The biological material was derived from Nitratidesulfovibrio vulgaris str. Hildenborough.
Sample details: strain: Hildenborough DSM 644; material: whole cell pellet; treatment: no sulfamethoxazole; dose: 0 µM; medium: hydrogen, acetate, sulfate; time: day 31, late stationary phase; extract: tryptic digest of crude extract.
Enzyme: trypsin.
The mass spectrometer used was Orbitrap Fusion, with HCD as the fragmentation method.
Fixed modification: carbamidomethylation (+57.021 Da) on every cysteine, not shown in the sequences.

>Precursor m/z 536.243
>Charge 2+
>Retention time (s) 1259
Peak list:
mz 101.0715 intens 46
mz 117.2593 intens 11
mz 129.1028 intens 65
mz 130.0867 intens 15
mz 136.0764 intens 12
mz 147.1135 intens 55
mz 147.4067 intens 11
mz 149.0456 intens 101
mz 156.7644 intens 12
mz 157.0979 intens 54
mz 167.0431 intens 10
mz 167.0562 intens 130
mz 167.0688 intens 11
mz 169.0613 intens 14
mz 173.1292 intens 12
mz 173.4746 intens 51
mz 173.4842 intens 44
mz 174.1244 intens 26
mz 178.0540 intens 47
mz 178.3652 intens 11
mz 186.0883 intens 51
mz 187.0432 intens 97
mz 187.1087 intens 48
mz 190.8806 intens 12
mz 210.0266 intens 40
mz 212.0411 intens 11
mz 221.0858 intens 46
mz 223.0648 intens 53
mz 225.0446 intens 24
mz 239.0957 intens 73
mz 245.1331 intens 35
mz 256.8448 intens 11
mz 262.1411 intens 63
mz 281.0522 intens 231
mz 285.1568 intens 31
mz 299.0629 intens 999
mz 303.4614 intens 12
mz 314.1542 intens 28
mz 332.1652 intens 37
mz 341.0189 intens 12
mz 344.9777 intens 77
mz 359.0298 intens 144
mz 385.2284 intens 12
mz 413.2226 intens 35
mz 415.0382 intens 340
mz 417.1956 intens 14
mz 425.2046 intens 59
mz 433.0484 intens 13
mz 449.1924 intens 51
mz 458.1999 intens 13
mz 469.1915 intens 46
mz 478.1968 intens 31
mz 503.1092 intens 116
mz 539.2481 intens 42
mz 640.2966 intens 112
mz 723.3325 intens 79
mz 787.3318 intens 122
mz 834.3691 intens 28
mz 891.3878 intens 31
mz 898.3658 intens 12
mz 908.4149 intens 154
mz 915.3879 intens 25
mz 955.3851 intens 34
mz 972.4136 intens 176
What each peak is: y1 +K = 147.1135 | y2 +D = 262.1411 | y3 +Y = 425.2046 | y4 +N = 539.2481 | y5 +T = 640.2966 | y6 +M[Oxidation] = 787.3318 | y7 +Q = 915.3879 | y7 2+ = 458.1999 | y8 +G = 972.4136 | b2 +VG = 157.0979 | b3 +Q = 285.1568 | y1-NH3 = 130.0867 | y6-CH4SO = 723.3325 | y7-NH3 = 898.3658 | y7-H2O 2+ = 449.1924 | y8-CH4SO = 908.4149 | y8-NH3 = 955.3851 | y8-NH3 2+ = 478.1968 | a2 = 129.1028 | Q immonium = 101.0715 | Y immonium = 136.0764
Rank 1: VGQM[Oxidation]TNYDK [99%]
Calculated monoisotopic mass: 1070.4703 Da
Explained intensity: 28%
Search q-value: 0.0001
Protein: DNA-directed RNA polymerase subunit alpha (rpoA, Q72CF4)
Species: Nitratidesulfovibrio vulgaris
Observed mass: 1070.471 Da
Residues whose order the peaks leave open: none